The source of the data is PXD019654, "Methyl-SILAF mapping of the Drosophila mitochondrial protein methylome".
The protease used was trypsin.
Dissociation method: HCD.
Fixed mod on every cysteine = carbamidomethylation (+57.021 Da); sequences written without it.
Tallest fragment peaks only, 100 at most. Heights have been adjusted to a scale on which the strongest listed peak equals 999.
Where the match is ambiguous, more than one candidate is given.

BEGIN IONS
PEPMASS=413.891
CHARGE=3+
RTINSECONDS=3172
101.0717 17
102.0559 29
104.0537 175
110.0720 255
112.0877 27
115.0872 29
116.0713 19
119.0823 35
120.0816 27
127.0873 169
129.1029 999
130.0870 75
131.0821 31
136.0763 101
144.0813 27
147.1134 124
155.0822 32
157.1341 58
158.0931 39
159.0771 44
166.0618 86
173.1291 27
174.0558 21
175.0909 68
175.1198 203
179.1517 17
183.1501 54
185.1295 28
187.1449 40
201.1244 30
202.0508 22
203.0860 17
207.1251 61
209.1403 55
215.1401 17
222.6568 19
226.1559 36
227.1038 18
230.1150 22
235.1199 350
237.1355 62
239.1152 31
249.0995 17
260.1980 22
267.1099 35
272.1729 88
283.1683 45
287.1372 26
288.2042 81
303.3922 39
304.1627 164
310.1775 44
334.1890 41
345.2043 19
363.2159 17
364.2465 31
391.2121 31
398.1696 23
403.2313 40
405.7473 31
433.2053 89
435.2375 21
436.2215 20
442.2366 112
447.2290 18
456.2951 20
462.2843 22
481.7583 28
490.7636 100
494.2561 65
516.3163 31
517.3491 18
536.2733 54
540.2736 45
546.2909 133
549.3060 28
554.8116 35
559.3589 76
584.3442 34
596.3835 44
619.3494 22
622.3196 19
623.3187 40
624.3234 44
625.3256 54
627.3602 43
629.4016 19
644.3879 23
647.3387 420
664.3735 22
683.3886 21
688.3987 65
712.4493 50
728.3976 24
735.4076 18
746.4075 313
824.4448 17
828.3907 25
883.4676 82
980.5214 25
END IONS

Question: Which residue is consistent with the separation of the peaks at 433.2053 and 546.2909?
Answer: Gap: 113.0856 | Match: leucine or isoleucine (L/I) | Residue mass: 113.0841

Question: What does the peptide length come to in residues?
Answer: Its length is 10 residues.

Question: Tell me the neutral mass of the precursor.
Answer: Subtract 1.00728 from the m/z and multiply the result by 3: 1238.651 Da.

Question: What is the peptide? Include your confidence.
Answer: MKPHVTIEER (secure)

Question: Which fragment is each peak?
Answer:
ion	m/z
imm. E	102.0559
imm. M	104.0537
imm. H	110.0720
imm. R-NH3	112.0877
y1-NH3+	158.0931
y1+	175.1198
b4-NH3++	239.1152
y2-NH3+	287.1372
y2+	304.1627
PHV internal	334.1890
KPH internal	363.2159
y3+	433.2053
PHVT internal	435.2375
y7++	442.2366
KPHV internal	462.2843
y8-H2O++	481.7583
y8++	490.7636
b4+	494.2561
y4+	546.2909
y9++	554.8116
y5+	647.3387
y6-H2O+	728.3976
y6+	746.4075
y7+	883.4676
y8+	980.5214

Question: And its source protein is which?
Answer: EG:63B12.11 protein (EG:63B12.11, O97419), residues 86 to 95.

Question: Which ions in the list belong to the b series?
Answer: b4.

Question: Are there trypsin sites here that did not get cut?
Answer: No site was missed.